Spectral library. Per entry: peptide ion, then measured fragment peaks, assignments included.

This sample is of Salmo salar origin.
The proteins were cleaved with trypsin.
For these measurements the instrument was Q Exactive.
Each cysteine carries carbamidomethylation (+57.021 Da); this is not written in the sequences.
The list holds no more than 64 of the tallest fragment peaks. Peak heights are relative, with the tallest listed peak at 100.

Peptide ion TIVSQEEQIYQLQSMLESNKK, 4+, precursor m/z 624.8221
181.0969 (12.9) 187.1439 (100.0)(a2) 197.1284 (10.1)(b2-H2O) 210.0249 (9.3) 212.0404 (10.9) 215.1388 (43.2)(b2)
240.0976 (9.8)(internal QE-H2O) 241.0815 (15.4) 249.1593 (6.1) 258.1078 (12.7)(internal QE) 262.0562 (6.9) 275.1022 (6.5)
292.1288 (39.5)(internal YQ) 297.1554 (4.2) 314.2074 (12.9)(b3) 328.1138 (4.5) 345.1396 (8.2)(internal SQE) 353.1810 (7.8)
369.1397 (10.2)(internal QEE-H2O) 383.2287 (4.2)(b4-H2O) 387.1502 (8.7)(internal QEE) 394.1986 (3.9) 401.2389 (4.0)(b4) 405.2137 (15.0)(internal QIY)
414.0490 (6.3) 440.2136 (4.2) 444.2075 (5.4)(internal VSQE) 456.1702 (3.8) 474.1806 (6.1)(internal SQEE) 476.2827 (21.9)(y4)
515.2669 (4.2) 516.2433 (6.8) 524.2620 (8.6)(y9-NH3(2+)) 533.2725 (5.3)(internal QIYQ) 572.2991 (4.0) 573.2524 (4.2)
589.3195 (12.1)(y10(2+)) 602.2409 (3.8) 605.3247 (22.0)(y5) 640.3288 (4.1)(b6-H2O) 644.8345 (15.2)(y11-NH3(2+)) 653.3485 (8.1)(y11(2+))
658.3430 (7.6)(b6) 717.3509 (6.1) 718.4094 (22.0)(y6) 734.8738 (22.4)(y12(2+)) 735.3771 (24.0)(y12(2+) 13C) 787.3910 (4.1)
791.4183 (7.9)(y13(2+)) 846.9374 (6.3)(y14-NH3(2+)) 849.4487 (14.7)(y7) 897.4283 (4.4)(b8-H2O) 915.4395 (4.4)(b8) 919.4561 (6.0)(y8-NH3)
936.4810 (46.8)(y8) 1046.5291 (4.6)(y9-H2O) 1047.5186 (17.4)(y9-NH3) 1064.5404 (23.6)(y9) 1160.5962 (3.7)(y10-NH3) 1177.6228 (35.9)(y10)
1288.6559 (4.2)(y11-NH3) 1289.6608 (4.2)(y11-NH3 13C) 1305.6835 (7.9)(y11) 1468.7433 (8.8)(y12)
Estimated probability: 0.99

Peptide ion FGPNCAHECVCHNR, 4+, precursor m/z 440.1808
154.0857 (25.2) 161.8773 (14.8) 163.1829 (15.3) 175.1188 (100.0)(y1) 194.0997 (15.7) 205.0969 (20.2)(b2)
209.1034 (22.3)(internal AH) 307.6841 (19.1) 344.8836 (22.5) 404.8500 (24.8) 426.2198 (27.7)(y3) 461.1873 (25.8)
518.8787 (25.0) 525.8765 (23.1) 556.2342 (22.0)(y8(2+)) 586.2482 (35.5)(y4) 666.7936 (88.5) 845.3580 (29.0)(y6)
974.3963 (33.7)(y7) 1275.1234 (28.7)
Estimated probability: 0.99

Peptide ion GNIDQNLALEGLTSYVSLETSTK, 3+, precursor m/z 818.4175
159.0916 (26.5)(y3-H2O(2+)) 172.0711 (37.2)(b2) 198.1487 (26.4) 201.1235 (24.0)(internal SL) 210.0251 (23.6) 215.1385 (20.9)(internal LT)
226.1179 (37.5) 229.1001 (24.3) 240.1343 (20.9) 285.1559 (7.7)(b3) 299.1707 (9.7)(internal NLA) 300.1546 (18.3)(internal LEG)
311.1704 (8.6) 334.1405 (7.8) 335.1926 (32.4)(y3) 339.1656 (8.1) 358.1371 (7.3)(internal DQN) 383.1949 (7.5)
400.1786 (6.4)(b4) 412.1978 (16.5) 436.2406 (59.5)(y4) 447.2209 (9.4) 471.2175 (21.3)(internal NIDQ) 485.3457 (20.3)
528.2451 (6.9)(b5) 537.2870 (6.1) 550.2899 (6.0) 565.2831 (39.1)(y5) 581.2873 (6.7) 625.2569 (7.3)(b6-NH3)
637.3235 (6.5) 660.3555 (10.7)(y6-H2O) 678.3672 (42.4)(y6) 694.3693 (9.1) 714.3328 (10.2) 738.3414 (18.6)(b7-NH3)
747.3817 (19.9)(y7-H2O) 755.3603 (17.6)(b7) 765.3967 (100.0)(y7) 779.3905 (8.7) 805.4115 (9.0)(y15-H2O(2+)) 809.3820 (31.2)(b8-NH3)
813.4074 (9.5) 826.3936 (17.3)(b8) 847.4559 (8.9)(y8-NH3) 864.4664 (93.9)(y8) 884.4492 (7.8) 915.4836 (9.4)
922.4545 (21.1)(b9-NH3) 949.4552 (22.8) 985.4811 (25.9) 991.5059 (8.1) 1013.4558 (9.9) 1027.5338 (51.7)(y9)
1037.4795 (8.6) 1096.5250 (8.5) 1098.5730 (24.8) 1114.5632 (61.6)(y10) 1125.5464 (22.3)(b11) 1197.6233 (20.5)
1215.6200 (35.2)(y11) 1238.6064 (8.9) 1386.7239 (8.6) 1609.8284 (8.0)(y15-H2O)
Estimated probability: 0.99